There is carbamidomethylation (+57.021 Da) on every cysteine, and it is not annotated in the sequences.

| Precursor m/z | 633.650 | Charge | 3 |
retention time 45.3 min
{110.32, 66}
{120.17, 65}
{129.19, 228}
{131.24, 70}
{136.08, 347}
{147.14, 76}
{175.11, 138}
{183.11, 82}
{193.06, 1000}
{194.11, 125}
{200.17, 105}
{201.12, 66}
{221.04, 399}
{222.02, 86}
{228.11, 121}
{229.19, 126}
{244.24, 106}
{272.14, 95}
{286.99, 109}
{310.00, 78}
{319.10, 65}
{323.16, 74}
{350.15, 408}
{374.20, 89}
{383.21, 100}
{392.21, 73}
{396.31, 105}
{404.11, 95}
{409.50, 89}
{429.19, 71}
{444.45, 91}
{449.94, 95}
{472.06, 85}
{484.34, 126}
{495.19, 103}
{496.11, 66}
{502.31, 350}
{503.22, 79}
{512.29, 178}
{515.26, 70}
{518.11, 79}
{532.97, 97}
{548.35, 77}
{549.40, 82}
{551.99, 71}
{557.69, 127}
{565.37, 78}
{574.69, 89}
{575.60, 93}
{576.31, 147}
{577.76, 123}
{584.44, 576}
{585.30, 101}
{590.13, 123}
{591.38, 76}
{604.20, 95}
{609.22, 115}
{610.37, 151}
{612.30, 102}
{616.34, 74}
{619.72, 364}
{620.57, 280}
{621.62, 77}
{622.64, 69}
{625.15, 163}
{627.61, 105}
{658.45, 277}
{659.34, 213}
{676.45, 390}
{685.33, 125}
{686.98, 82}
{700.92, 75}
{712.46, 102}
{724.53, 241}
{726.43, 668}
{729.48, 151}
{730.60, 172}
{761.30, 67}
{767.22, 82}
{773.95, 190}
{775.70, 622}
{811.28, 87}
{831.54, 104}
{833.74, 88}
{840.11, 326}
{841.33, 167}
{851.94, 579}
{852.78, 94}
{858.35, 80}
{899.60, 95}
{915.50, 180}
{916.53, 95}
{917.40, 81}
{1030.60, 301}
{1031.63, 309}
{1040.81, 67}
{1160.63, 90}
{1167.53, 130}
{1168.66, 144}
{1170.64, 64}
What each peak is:
136.08: immonium Y
175.11: y1
193.06: a2
221.04: b2
229.19: y2-NH3
350.15: b3
374.20: y3
502.31: y4
503.22: y4 13C
512.29: b10-H2O++
548.35: b5
584.44: y11++
612.30: b12-H2O++
619.72: y12++
658.45: y6
676.45: y13++
729.48: y7
775.70: y15++
840.11: y16++
858.35: y8
915.50: y9
916.53: y9 13C
1030.60: y10
1167.53: y11
1170.64: b11
Peptide matches: {"GYEVVLAHDGEAGVQQAR": 0.99}
Monoisotopic mass: 1897.9282 Da; Explained intensity: 43%; Backbone bonds with an ion: 13 of 17; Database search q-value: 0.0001; Order not shown by the fragments: G1-Y2, G13-V14, Q16-A17

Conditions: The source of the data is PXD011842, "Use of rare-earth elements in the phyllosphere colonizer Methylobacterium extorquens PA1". Sample species: Methylorubrum extorquens PA1. Sample conditions: strain: PA1; material: bacterial cells; setting: in planta (Arabidopsis thaliana phyllosphere). Cleaved with trypsin. Fragmentation was carried out by HCD, with Orbitrap Fusion as the instrument. Fragment m/z values are accurate only to about 0.5.